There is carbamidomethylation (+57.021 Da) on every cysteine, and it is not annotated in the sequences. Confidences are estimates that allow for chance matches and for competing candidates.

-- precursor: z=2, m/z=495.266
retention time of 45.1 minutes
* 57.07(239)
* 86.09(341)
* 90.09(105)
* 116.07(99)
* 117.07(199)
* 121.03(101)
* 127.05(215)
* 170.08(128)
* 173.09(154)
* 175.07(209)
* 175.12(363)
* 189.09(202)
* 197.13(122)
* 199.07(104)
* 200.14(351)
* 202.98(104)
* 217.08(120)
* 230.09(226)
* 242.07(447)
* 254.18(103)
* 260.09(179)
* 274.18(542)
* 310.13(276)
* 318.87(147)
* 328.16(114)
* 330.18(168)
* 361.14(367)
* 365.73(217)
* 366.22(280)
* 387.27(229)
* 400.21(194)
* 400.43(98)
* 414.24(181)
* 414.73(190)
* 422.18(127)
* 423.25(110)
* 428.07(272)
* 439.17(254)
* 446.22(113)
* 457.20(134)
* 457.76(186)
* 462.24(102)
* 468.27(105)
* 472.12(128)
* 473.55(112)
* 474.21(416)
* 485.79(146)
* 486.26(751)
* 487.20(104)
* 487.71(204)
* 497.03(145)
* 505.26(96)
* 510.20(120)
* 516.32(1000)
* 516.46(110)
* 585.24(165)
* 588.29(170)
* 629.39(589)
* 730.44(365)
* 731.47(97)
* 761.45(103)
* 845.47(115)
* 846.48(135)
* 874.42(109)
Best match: GSDTLELVR
Match confidence: near certain, 99%
Alternatives: -
PTMs: none
Calculated monoisotopic mass: 988.5189 Da
Explained intensity: 49%
Bond coverage: 7 of 8
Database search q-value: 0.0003
Source protein: Dipeptidyl aminopeptidase/acylaminoacyl peptidase (dap2, I3R2R2)
Location: 220-228
Taxon: Haloferax mediterranei
Neutral mass: 988.517 Da
Residues the ladder does not order: G1-S2
Fragment matches:
ion	m/z
y1	175.12
y2	274.18
y3	387.27
y4	516.32
y5	629.39
y6	730.44
y7	845.47
y7(2+)	423.25
b3	260.09
b4	361.14
b5	474.21
y7-H2O(2+)	414.24
y7-NH3(2+)	414.73
b2-H2O	127.05
b3-H2O	242.07
a2	117.07
a5	446.22
prec-H2O(2+)	486.26
imm L/I	86.09

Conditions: Sample source (organism): Haloferax mediterranei ATCC 33500. The proteins underwent trypsin digestion. Dissociation method: CID.